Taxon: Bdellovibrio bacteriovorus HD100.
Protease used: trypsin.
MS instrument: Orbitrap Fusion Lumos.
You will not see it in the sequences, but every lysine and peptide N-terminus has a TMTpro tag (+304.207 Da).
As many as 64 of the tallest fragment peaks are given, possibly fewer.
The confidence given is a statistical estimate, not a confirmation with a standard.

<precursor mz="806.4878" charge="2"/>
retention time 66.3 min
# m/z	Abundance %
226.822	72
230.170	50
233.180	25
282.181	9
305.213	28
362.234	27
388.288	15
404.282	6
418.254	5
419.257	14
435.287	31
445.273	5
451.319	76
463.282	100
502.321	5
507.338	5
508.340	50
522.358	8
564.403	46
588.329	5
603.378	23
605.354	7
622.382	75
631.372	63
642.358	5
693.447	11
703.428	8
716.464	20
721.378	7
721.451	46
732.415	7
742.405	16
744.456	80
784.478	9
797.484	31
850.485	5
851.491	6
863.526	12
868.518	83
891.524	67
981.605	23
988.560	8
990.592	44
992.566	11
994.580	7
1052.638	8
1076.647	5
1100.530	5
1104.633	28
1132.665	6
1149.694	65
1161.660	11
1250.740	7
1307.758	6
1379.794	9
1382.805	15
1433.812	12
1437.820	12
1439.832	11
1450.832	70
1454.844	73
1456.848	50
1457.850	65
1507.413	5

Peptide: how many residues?
10 residues in total.

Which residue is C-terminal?
Lysine (K)

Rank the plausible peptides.
GTPAIFVNGK
Assignment confidence: 99%
Other possibilities: none

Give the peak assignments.
- y1, 451.319
- y2, 508.340
- y3, 622.382
- y4, 721.451
- y5, 868.518
- y6, 981.605
- y7, 1052.638
- y8, 1149.694
- y9, 1250.740
- b1, 362.234
- b2, 463.282
- b4, 631.372
- b5, 744.456
- b6, 891.524
- b7, 990.592
- b8, 1104.633
- b9, 1161.660
- y3-NH3, 605.354
- y5-NH3, 851.491
- y8-NH3, 1132.665
- b2-H2O, 445.273
- a2, 435.287
- a4, 603.378
- a5, 716.464
- a6, 863.526
- prec-H2O++, 797.484
- internal PAI, 282.181
- internal PAIFVN, 642.358
- whole tag, 305.213